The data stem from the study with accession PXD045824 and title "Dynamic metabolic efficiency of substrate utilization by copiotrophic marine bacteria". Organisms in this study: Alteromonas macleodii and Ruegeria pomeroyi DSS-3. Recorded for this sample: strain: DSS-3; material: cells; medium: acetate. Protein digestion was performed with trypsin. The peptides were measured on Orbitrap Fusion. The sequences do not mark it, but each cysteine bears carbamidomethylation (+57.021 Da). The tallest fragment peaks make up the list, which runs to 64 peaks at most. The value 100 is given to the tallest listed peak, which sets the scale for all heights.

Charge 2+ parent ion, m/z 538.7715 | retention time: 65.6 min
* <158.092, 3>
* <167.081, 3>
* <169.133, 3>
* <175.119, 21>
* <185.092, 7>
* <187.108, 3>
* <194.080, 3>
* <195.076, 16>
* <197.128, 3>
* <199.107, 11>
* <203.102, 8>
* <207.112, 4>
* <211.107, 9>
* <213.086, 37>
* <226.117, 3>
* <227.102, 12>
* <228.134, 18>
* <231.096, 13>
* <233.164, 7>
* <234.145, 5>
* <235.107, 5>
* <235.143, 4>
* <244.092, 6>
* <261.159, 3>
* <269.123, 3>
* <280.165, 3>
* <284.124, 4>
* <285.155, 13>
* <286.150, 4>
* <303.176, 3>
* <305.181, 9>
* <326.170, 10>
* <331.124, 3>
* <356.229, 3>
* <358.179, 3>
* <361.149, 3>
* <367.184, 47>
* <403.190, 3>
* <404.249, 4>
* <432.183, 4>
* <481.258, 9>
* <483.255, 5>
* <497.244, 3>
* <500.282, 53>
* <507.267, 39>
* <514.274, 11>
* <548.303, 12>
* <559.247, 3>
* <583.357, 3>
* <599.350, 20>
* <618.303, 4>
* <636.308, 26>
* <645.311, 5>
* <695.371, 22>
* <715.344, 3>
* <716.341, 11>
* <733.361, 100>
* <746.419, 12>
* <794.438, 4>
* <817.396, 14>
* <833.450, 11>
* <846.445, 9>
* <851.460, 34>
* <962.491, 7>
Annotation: y1 +R at 175.119; y4 +PVE at 500.282; y5 +V at 599.350; y6 +F at 746.419; y7 +S at 833.450; b3 +AGD at 244.092; b4 +S at 331.124; y1-NH3 at 158.092; y2-H2O at 286.150; y4-NH3 at 483.255; b6-H2O at 559.247
Top candidate: AGDSFVPVER
Match probability: 0.95
Molecular formula: C47H73N13O16 | Calculated monoisotopic mass: 1075.5298 Da | Precursor mass error: -1.3 ppm | Backbone bonds with an ion: 5 of 9 | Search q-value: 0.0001 | Species: Ruegeria pomeroyi | Stretches of unproven order: A1-D3, P7-E9
Probably mixed in: ETLPEGFQR (2+), giving b2 at 231.096; y2 at 303.176; y4 at 507.267; y5 at 636.308; y6 at 733.361; y7 at 846.445